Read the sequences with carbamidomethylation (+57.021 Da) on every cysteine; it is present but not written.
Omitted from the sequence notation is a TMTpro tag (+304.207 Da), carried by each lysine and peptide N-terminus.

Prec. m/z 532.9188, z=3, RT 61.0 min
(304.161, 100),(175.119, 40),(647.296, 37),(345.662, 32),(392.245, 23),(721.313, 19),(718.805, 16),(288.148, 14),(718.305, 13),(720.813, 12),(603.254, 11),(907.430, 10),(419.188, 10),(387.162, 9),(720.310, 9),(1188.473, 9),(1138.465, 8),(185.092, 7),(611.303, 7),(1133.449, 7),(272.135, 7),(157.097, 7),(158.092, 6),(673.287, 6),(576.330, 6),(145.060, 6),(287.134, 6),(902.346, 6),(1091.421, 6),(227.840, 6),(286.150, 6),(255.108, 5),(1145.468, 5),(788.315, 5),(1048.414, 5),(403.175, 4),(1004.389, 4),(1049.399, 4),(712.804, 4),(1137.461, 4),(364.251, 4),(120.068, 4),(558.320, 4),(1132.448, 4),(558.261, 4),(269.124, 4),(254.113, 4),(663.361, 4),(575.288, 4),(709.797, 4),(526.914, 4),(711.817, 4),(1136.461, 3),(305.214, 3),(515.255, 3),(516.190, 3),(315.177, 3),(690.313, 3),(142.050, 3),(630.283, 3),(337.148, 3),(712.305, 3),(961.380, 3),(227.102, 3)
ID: SPSSEDDRDER
Confidence in the match: 0.99
Modified residues: only the fixed ones
Formula: C56[13C]7H102N18[15N]2O28
Precursor error: -0.1 ppm
Share of listed intensity explained: 69%
Backbone bonds with an ion: 9 of 10
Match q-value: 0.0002
Organism: Homo sapiens
Order not shown by the fragments: P2-S3
Ions assigned:
304.161: y(2)
175.119: y(1)
647.296: b(9)++
345.662: y(5)++
392.245: b(1)
288.148: y(4)++
603.254: y(10)++
907.430: b(6)
419.188: y(3)
387.162: int(DDR)
1188.473: y(10)-NH3
185.092: int(PS)
272.135: int(DR)
157.097: int(PS-CO)
158.092: y(1)-NH3
673.287: y(5)-NH3
576.330: b(3)
287.134: y(2)-NH3
1091.421: y(9)-NH3
286.150: y(2)-H2O
788.315: y(6)-NH3
403.175: y(6)++
1004.389: y(8)-NH3
364.251: a(1)
558.320: b(3)-H2O
558.261: y(4)-NH3
663.361: b(4)
575.288: y(4)
526.914: parent-H2O+++
711.817: b(10)++
305.214: cleaved tag
516.190: int(PSSED)
690.313: y(5)
337.148: y(5)-NH3++

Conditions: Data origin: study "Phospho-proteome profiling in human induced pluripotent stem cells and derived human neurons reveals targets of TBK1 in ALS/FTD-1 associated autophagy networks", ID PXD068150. The specimen is from Homo sapiens. The sample: method: TMTpro 18-plex, Orbitrap HCD MS2. Peptides were produced with trypsin as the protease. The fragments were produced by HCD.